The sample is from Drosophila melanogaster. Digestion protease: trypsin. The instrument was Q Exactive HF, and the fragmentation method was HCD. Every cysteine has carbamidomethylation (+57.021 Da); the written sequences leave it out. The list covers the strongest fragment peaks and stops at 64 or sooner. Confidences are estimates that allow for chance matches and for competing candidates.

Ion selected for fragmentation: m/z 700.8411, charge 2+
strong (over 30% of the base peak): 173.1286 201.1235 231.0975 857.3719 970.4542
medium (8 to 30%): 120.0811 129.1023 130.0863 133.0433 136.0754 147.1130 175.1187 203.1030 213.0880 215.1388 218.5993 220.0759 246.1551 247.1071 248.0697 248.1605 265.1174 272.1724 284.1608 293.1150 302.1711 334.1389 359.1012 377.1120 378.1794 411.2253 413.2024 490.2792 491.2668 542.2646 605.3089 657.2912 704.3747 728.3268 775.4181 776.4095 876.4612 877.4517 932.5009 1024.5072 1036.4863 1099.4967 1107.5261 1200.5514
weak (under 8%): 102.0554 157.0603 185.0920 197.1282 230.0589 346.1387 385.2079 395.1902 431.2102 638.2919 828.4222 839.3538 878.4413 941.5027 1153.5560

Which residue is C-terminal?
K, lysine.

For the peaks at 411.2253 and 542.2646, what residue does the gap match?
The distance between the peaks is 131.0393, which fits the residue mass of methionine (M), 131.0405.

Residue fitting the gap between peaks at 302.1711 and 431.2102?
The gap comes to 129.0391. The residue that fits is glutamate (E), residue mass 129.0426.

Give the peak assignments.
| m/z | ion |
|---|---|
| 102.0554 | E immonium |
| 129.1023 | y_1-H2O |
| 130.0863 | y_1-NH3 |
| 136.0754 | Y immonium |
| 147.1130 | y_1 |
| 173.1286 | a_2 |
| 197.1282 | int. LT-H2O |
| 201.1235 | b_2 |
| 203.1030 | int. TE-CO |
| 213.0880 | int. TE-H2O |
| 215.1388 | int. LT |
| 231.0975 | int. TE |
| 247.1071 | int. YT-H2O |
| 248.1605 | y_2 |
| 265.1174 | int. YT |
| 284.1608 | b_3-H2O |
| 302.1711 | b_3 |
| 411.2253 | y_3 |
| 413.2024 | b_4-H2O |
| 431.2102 | b_4 |
| 542.2646 | y_4 |
| 657.2912 | y_5 |
| 728.3268 | y_6 |
| 839.3538 | y_7-H2O |
| 857.3719 | y_7 |
| 970.4542 | y_8 |
| 1099.4967 | y_9 |
| 1200.5514 | y_10 |

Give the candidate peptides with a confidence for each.
SLTEIEADMYTK, very likely, 90%

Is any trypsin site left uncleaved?
None present.